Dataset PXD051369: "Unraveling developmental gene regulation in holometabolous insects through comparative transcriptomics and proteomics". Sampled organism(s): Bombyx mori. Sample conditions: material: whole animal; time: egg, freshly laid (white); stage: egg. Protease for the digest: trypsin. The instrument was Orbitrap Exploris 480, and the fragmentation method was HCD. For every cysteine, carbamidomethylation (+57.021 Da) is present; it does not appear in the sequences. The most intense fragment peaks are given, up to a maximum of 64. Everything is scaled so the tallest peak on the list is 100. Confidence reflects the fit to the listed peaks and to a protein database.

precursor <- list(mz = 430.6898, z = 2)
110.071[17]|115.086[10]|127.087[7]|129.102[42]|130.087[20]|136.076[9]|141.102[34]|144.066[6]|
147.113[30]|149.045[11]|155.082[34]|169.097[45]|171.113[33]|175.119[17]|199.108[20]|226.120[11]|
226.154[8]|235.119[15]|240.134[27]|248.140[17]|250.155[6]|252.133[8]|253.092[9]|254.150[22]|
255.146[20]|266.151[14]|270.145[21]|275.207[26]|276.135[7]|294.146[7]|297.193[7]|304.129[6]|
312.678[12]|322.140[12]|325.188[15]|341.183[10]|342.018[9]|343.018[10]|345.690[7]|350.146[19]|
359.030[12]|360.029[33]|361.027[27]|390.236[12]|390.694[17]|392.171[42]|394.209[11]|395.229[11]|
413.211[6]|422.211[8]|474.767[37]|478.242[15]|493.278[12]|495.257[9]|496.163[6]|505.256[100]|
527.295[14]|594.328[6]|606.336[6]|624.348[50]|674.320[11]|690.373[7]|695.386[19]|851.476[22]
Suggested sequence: no reliable match